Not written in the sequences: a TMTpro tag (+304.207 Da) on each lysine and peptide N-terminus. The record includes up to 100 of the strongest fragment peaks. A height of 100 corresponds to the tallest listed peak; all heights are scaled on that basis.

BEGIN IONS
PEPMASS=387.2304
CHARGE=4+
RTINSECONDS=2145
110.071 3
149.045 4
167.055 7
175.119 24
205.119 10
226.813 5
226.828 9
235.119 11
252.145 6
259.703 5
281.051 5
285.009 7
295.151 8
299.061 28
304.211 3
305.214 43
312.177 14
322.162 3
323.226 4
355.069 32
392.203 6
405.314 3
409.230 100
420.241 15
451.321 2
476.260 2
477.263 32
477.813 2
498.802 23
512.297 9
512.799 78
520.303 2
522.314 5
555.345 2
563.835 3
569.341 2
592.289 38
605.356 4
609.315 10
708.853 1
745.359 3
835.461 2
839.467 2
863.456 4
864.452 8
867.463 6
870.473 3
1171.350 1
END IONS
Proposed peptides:
* DGDKLPHR (firm)
Mods: only the fixed ones | Chemical formula: C55[13C]14H114N16[15N]4O19 | Calculated monoisotopic mass: 1544.8920 Da | Explained intensity: 66% | Backbone bonds with an ion: 7 of 7
Labelled peaks:
y1	175.119
y2	312.177
y3	409.230
y3^2+	205.119
y4	522.314
y5^2+	477.813
y7^2+	563.835
b1	420.241
b2	477.263
b3	592.289
b4^2+	512.799
b5^2+	569.341
y2-NH3	295.151
y3-NH3	392.203
int PH	235.119
int GDK	605.356
imm. H	110.071
tag ion	305.214

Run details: The sample was digested using trypsin. Data were collected on Orbitrap Fusion Lumos.